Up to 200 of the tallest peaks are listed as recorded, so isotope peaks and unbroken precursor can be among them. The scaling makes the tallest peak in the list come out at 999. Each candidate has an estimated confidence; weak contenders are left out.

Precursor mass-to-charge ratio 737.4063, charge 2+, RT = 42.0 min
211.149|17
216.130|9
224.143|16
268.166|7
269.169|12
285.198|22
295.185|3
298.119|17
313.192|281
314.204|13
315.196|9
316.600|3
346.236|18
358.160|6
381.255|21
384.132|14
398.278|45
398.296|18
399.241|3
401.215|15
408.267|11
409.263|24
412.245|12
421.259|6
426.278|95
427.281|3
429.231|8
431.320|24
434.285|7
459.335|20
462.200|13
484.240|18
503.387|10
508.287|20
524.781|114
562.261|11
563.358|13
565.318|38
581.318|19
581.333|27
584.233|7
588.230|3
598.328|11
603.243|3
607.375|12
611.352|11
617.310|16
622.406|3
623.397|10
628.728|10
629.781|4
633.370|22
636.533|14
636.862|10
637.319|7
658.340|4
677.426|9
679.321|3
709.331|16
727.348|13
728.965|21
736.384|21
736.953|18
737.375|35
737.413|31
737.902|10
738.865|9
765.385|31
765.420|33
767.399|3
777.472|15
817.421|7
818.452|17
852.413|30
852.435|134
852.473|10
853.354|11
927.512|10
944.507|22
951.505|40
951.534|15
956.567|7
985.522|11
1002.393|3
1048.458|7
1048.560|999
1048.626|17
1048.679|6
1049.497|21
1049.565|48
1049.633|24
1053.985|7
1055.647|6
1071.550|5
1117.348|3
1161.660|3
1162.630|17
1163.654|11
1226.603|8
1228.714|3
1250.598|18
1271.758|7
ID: IAQIPVSE(cam)AYLGR
Confidence: tentative, 60%
Other contenders: none in contention
Measured neutral mass: 1472.798 Da
Peak labels:
a3+ 285.198
b3-H2O+ 295.185
b3+ 313.192
a4+ 398.278
b4-H2O+ 408.267
b4+ 426.278
b4+ isotope 427.281
y4+ 508.287
y9++ 524.781
y10++ 581.318
b6+ 622.406
p++ 737.413
y6+ 765.385
y7+ 852.413
y8+ 951.505
y9+ 1048.560
y10+ 1161.660

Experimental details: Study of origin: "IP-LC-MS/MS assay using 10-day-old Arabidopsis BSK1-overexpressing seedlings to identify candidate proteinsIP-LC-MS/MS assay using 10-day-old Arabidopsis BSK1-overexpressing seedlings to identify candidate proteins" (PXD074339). The sample originates from Arabidopsis thaliana. Seedling proteins extracted in sucrose/Tris buffer, anti-GFP magnetic bead immunoprecipitation, DTT reduction, iodoacetamide alkylation, trypsin digestion; Easy-nLC 1200 coupled to timsTOF Pro LC-MS/MS. Sample details: material: seedlings; time: 10 days; extract: anti-GFP immunoprecipitation. Protein cleavage by trypsin. Instrument and fragmentation method: timsTOF Pro, CID.